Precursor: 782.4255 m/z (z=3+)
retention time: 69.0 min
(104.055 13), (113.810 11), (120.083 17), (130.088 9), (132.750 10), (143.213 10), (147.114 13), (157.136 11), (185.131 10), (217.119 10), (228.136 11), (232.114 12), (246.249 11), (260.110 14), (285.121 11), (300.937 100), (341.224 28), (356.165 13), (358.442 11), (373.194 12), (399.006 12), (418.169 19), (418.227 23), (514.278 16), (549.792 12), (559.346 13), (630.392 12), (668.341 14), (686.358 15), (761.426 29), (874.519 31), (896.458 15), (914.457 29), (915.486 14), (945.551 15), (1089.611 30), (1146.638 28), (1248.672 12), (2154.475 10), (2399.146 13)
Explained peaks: y1 147.114; y5 559.346; y6 630.392; y7 761.426; y8 874.519; y9 945.551; y11 1089.611; y12 1146.638; b2 260.110; b3 373.194; b6 686.358; b8 914.457; y1-NH3 130.088; b3-NH3 356.165; b6-H2O 668.341; b8-H2O 896.458; a2 232.114; LA-CO internal 157.136; LA internal 185.131; PMLAT internal 514.278; immonium M 104.055
Candidates:
* QMLVVDPMLATGGSAIMAIDALK (99%)
Molecular formula: C102H177N25O31S3
Calculated mass: 2344.2204 Da
Explained intensity: 51%
Bond coverage: 12 of 22
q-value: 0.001
Protein: Uracil phosphoribosyltransferase (upp, A0A2R7ZYI6)
Protein positions: 126-148
Precursor neutral mass: 2344.255 Da

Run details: Sample conditions: material: bacterial cells; medium: meat simulation medium; time: exponential growth phase. Protein digestion was performed with trypsin. Instrument and fragmentation method: Q Exactive HF-X, HCD.